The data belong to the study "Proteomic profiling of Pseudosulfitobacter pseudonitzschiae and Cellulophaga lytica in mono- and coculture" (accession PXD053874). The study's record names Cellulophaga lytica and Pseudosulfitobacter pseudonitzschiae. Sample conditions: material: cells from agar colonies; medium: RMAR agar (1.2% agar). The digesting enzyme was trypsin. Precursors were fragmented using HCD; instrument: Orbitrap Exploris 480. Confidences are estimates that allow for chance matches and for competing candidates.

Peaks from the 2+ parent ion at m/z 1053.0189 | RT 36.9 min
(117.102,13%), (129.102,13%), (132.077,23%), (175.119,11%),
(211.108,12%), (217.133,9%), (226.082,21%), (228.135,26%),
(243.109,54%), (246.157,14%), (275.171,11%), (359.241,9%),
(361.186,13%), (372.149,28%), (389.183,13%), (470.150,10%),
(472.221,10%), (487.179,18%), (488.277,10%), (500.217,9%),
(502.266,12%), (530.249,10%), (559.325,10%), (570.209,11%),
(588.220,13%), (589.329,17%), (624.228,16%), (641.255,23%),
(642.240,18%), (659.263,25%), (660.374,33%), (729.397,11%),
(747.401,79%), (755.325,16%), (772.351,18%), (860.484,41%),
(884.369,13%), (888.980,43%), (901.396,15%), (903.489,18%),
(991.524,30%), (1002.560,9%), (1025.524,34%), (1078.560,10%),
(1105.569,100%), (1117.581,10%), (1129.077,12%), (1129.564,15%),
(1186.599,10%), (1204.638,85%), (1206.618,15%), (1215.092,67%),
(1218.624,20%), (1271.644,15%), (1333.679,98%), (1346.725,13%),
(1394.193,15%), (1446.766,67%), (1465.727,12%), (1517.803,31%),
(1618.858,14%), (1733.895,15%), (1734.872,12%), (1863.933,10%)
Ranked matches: {"NQEDTALEVNMISATEIAR": "firm"}
Molecular formula: C86H145N25O34S | Precursor mass error: +6.0 ppm | Cleavages seen: 16 of 18 | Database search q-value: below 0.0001 | Source protein: Ribonuclease, Rne/Rng family (Celly_1029, F0RE96) | Protein's organism: Cellulophaga lytica
Peak annotations: 175.12: y_1, 226.08: b_2-NH3, 243.11: b_2, 246.16: y_2, 359.24: y_3, 372.15: b_3, 470.15: b_4-NH3, 487.18: b_4, 589.33: y_5, 641.26: b_6-H2O, 642.24: b_6-NH3, 659.26: b_6, 660.37: y_6, 729.40: y_7-H2O, 747.40: y_7, 755.33: b_7-NH3, 772.35: b_7, 860.48: y_8, 884.37: b_8-NH3, 901.40: b_8, 991.52: y_9, 1105.57: y_10, 1204.64: y_11, 1333.68: y_12, 1446.77: y_13, 1517.80: y_14, 1618.86: y_15